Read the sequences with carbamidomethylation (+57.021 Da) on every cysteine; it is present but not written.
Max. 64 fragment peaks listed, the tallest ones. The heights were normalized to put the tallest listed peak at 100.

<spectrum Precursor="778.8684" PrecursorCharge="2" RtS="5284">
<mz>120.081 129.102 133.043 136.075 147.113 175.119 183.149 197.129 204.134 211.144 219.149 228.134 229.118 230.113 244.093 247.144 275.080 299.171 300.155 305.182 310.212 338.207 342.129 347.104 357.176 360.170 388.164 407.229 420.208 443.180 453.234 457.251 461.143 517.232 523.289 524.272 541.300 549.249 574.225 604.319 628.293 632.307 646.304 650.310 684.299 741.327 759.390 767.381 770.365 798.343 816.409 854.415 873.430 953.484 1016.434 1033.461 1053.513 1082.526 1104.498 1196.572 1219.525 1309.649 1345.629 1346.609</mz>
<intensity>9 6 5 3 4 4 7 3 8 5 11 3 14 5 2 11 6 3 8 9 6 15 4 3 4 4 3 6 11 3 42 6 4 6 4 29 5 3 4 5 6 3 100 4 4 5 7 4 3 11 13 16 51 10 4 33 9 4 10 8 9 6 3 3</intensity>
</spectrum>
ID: [Gln->pyro-Glu]-QLIDACGGLPEDTGK
Confidence in the match: 0.99
Modifications: cyclisation to pyroglutamate on the N-terminus
Precursor mass error: +2.2 ppm
Share of listed intensity explained: 74%
Cleavages seen: 12 of 14
Precursor neutral mass: 1555.722 Da
Residues whose order the peaks leave open: Q1-I3
Matched peaks:
- 129.102: y1-H2O
- 133.043: immonium C(cam)
- 147.113: y1
- 183.149: internal LP-CO
- 197.129: a2
- 204.134: y2
- 211.144: internal LP
- 228.134: internal GGL
- 229.118: internal ID
- 275.080: internal CGG
- 300.155: internal IDA
- 305.182: y3
- 310.212: a3
- 338.207: b3
- 342.129: internal PED
- 347.104: internal DAC
- 388.164: internal CGGL
- 420.208: y4
- 443.180: internal PEDT
- 453.234: b4
- 517.232: y10²⁺
- 524.272: b5
- 549.249: y5
- 628.293: y6-H2O
- 646.304: y6
- 684.299: b6
- 741.327: b7
- 759.390: y7
- 798.343: b8
- 816.409: y8
- 873.430: y9
- 1016.434: y10-NH3
- 1033.461: y10
- 1104.498: y11
- 1219.525: y12

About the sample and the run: The enzyme used for digestion was trypsin. For these measurements the instrument was Orbitrap Exploris 480 and fragmentation was done by HCD.